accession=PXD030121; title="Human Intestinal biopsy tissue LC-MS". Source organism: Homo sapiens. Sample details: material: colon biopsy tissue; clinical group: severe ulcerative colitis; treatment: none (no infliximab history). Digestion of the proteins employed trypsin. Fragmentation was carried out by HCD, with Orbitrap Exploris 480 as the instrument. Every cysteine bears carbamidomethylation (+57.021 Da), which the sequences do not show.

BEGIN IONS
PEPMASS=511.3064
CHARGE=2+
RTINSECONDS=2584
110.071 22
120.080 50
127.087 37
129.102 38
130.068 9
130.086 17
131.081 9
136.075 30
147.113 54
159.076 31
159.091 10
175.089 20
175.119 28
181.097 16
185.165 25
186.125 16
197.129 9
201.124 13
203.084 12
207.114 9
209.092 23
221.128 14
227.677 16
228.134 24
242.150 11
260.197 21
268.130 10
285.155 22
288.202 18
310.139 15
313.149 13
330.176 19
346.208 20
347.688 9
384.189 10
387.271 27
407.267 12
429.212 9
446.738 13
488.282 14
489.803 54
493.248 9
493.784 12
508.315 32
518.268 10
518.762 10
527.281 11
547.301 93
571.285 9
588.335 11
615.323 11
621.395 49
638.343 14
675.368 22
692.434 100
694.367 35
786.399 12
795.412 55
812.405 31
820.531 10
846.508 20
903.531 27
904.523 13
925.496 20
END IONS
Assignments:
m/z 692.434: y_6
m/z 147.113: y_1
m/z 120.080: Imm-F
m/z 621.395: y_5
m/z 129.102: y_1-H2O
m/z 508.315: y_4
m/z 159.076: b_2
m/z 903.531: y_8-NH3
m/z 260.197: y_2
m/z 846.508: y_7-NH3
m/z 330.176: b_3
m/z 130.086: y_1-NH3
m/z 313.149: b_3-NH3
m/z 407.267: y_3
m/z 384.189: b_4-NH3
m/z 131.081: a_2
Peptide matches:
1. TGK(+43.01)ALTFIK, probability 85%
2. something else, probability 15%
Modified residues: carbamylation on K3
Elemental formula: C47H80N12O13
Monoisotopic mass: 1020.5968 Da
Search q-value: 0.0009
Organism: Homo sapiens
Measured neutral mass: 1020.598 Da
Stretches of unproven order: T1-G2